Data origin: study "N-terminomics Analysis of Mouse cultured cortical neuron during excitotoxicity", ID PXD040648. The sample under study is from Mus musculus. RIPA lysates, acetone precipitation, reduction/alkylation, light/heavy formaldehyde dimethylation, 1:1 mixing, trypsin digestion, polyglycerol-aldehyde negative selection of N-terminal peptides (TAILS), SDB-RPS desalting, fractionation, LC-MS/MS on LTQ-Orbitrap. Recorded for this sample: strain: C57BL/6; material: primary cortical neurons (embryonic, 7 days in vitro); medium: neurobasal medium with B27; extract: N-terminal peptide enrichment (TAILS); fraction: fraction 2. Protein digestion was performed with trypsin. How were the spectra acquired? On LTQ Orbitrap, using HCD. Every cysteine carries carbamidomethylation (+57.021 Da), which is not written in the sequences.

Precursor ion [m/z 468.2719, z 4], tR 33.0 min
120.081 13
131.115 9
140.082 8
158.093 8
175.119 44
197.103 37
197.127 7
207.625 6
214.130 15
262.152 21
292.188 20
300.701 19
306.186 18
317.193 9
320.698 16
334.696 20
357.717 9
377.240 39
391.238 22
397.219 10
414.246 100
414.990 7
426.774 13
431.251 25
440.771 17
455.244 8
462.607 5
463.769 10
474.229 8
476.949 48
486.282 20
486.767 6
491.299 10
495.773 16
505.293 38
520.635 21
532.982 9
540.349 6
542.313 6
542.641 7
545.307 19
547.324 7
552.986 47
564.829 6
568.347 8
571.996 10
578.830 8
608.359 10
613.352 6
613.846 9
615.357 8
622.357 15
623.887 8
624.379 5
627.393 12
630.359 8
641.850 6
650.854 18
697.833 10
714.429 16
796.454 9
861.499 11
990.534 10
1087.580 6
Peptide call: GRPSGK[Dimethyl]GIVEFSGK[Dimethyl]PAAR (0.85)
Molecular formula: C83H140N26O23 | Calculated monoisotopic mass: 1869.0585 Da | Mass error: +0.0 ppm | Matched intensity: 64% | Bonds covered: 14 of 17 | Protein: Non-POU domain-containing octamer-binding protein (Nono, Q99K48) | Protein's organism: Mus musculus | Precursor neutral mass: 1869.058 Da
Peaks accounted for: y1 = 175.12, y3 = 317.19, y4 = 414.25, y4++ = 207.63, y6 = 627.39, y7 = 714.43, y7++ = 357.72, y8 = 861.50, y8++ = 431.25, y9 = 990.53, y9++ = 495.77, y10++ = 545.31, y12++ = 630.36, y15+++ = 520.64, y16+++ = 552.99, y16++++ = 414.99, b2 = 214.13, b6++ = 306.19, b7++ = 334.70, b8++ = 391.24, b9++ = 440.77, b10++ = 505.29, b11++ = 578.83, b13++ = 650.85, b14+++ = 486.28, b16+++ = 542.31, y1-NH3 = 158.09, y4-NH3 = 397.22, y9-H2O++ = 486.77, b2-NH3 = 197.10, b13-H2O++ = 641.85, precursor-H2O++++ = 463.77, internal PSGK[Dimethyl]GI = 568.35, Imm-F = 120.08